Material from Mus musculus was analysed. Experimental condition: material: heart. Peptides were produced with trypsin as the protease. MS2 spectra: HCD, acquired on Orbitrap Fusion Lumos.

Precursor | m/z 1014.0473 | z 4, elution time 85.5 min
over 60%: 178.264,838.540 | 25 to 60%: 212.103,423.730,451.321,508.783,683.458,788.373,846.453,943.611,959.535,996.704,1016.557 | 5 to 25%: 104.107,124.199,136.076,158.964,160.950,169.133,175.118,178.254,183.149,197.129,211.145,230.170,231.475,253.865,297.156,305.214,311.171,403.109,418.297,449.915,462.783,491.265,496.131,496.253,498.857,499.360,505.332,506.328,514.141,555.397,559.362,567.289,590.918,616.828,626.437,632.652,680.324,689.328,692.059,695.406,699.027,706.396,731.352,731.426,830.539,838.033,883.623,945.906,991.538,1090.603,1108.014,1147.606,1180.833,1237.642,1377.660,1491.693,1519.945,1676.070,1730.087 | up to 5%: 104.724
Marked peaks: 838.540: y_10++; 943.611: y_12++; 451.321: y_1; 846.453: b_5-CH4SO; 683.458: y_7++; 959.535: b_6-CH4SO; 1016.557: b_7-CH4SO; 996.704: y_3; 626.437: y_6++; 883.623: y_2; 559.362: y_10+++; 311.171: internal-PNV; 731.426: b_4-CH4SO; 590.918: y_5++; 567.289: internal-PNVNAA; 1676.070: y_10; 305.214: whole tag; 555.397: y_4++; 1180.833: y_5; 498.857: y_3++; 496.253: internal-PNVNA; 403.109: internal-GDDD; 1147.606: b_8-CH4SO
Leading candidate: [TMTpro]-TM[Oxidation]LEDLGMDNEGDDDPVPLPNVNAAILK[TMTpro]K[TMTpro] (confidence 60%); alternatively [TMTpro]-TMLEDLGM[Oxidation]DNEGDDDPVPLPNVNAAILK[TMTpro]K[TMTpro] (confidence 30%)
Protein's organism: Mus musculus
Precursor neutral mass: 4052.160 Da